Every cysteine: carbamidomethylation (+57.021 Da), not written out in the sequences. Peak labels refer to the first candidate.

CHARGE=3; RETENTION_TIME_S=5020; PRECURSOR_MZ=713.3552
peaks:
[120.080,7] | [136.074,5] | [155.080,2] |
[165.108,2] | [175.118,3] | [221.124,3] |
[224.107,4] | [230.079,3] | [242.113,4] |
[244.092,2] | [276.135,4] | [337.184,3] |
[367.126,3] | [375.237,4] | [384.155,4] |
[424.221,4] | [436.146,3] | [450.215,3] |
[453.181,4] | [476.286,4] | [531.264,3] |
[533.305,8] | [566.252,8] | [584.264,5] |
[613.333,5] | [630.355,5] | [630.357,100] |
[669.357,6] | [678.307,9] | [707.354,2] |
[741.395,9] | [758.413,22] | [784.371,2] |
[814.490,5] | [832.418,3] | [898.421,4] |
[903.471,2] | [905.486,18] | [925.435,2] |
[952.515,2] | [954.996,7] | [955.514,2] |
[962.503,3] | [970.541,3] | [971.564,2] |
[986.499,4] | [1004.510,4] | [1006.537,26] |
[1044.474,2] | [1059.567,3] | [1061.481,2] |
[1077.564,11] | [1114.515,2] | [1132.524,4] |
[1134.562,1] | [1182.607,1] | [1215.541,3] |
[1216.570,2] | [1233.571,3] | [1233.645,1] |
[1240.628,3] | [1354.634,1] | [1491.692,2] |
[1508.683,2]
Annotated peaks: y1 175.118 | y3 375.237 | y4 476.286 | y5 533.305 | y6 630.357 | y7 758.413 | y8 905.486 | y9 1006.537 | y10 1077.564 | y11 1240.628 | y18^2 954.996 | b2 230.079 | b4 384.155 | b6 584.264 | b8 784.371 | b9 898.421 | b10 1061.481 | b11 1132.524 | b12 1233.571 | b14 1508.683 | y6-NH3 613.333 | y7-NH3 741.395 | y10-H2O 1059.567 | b4-NH3 367.126 | b5-H2O 453.181 | b6-H2O 566.252 | b10-NH3 1044.474 | b11-H2O 1114.515 | b12-H2O 1215.541 | b12-NH3 1216.570 | b14-NH3 1491.692 | precursor-H2O^3 707.354 | internal PG 155.080 | internal PGS 242.113 | internal FQ 276.135 | immonium F 120.080 | immonium Y 136.074
Sequences that fit:
1. DNPGSISLNYATFQPGTTVR	99%
Monoisotopic mass: 2137.0440 Da | Error: -0.1 ppm | Explained intensity: 78% | Bonds covered: 14 of 19 | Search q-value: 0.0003 | Neutral mass: 2137.044 Da | Order not fixed by the main ion series: D1-N2, P3-G4, S5-I6, S7-L8, T18-V19

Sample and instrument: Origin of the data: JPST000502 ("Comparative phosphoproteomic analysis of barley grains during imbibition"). The sample: organism: Hordeum vulgare; strain: Golden Promise; material: embryo; extract: phosphopeptide enrichment (HAMMOC, titania). Digestion: trypsin. For these measurements the instrument was TripleTOF 5600.